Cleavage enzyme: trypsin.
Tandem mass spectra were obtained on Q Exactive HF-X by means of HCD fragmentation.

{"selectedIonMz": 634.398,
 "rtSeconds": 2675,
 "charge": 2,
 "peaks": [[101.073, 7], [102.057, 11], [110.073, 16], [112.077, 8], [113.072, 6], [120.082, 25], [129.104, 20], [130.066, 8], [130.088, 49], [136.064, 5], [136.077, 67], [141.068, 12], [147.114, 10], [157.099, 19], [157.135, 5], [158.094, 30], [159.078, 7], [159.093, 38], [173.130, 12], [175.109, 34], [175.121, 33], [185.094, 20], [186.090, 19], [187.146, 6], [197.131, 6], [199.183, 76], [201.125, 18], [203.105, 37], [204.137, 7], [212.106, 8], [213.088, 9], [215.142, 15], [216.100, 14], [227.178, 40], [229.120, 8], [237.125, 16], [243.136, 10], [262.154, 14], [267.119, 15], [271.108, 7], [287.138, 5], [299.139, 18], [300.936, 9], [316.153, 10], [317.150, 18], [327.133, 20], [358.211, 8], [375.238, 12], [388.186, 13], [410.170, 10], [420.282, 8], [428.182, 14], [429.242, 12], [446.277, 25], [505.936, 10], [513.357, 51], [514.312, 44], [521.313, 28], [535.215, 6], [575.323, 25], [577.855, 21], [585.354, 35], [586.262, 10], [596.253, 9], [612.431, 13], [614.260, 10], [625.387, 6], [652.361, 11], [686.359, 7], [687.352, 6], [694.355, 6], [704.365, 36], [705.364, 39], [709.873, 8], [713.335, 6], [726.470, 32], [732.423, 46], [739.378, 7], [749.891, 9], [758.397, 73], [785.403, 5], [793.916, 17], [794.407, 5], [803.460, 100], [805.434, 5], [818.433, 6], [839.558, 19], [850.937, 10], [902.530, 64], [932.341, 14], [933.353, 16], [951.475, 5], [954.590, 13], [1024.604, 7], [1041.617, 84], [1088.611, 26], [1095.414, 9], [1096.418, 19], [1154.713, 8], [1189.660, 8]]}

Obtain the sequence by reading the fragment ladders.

Neutral precursor mass: 1266.781 Da, from m/z 634.398 at charge 2+.

y ions, from the C-terminus, starting at water plus a proton (19.018):
y1 175.121: +156.103 = R
y 513.357: +338.236 = a gap (residues unknown)
y 612.431: +99.074 = V
y 726.470: +114.039 = N
y 839.558: +113.088 = L/I
y 954.590: +115.032 = D
y 1041.617: +87.027 = S
y 1154.713: +113.096 = L/I
Last y -> MH+ (whole peptide): 113.08 = L/I

b ladder, read from the N-terminal end, beginning with a proton (1.007):
b2 227.178: +226.171 = tentatively L/I + L/I
b4 429.242: +202.064 = maybe A + M, or C + V, or D + S; order not shown

These steps get as far as LLSDLNV[338.236]R, leaving the gaps open. Read L as L or I.

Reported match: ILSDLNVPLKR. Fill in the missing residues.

PLK weighs 338.232, for the gap of 338.236.
Whole peptide: calculated 1266.766 Da, measured 1266.781.

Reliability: confident
Fragment ions: y1 +R 175.121, y4 +PLK 513.357, y5 +V 612.431, y6 +N 726.470, y7 +L 839.558, y7 2+ 420.282, y8 +D 954.590, y9 +S 1041.617, y9 2+ 521.313, y10 +L 1154.713, y10 2+ 577.855, b2 +IL 227.178, b4 +SD 429.242, y1-NH3 158.094, y9-NH3 1024.604, a2 199.183, parent-H2O 2+ 625.387, internal-LSD 316.153
Probably mixed in: TYDNHDDAYVEEALSR, charge 3, m/z 633.29; its peaks: y2 262.154, y3 375.238, y4 446.277, y5 575.323, y6 704.365, b9 1095.414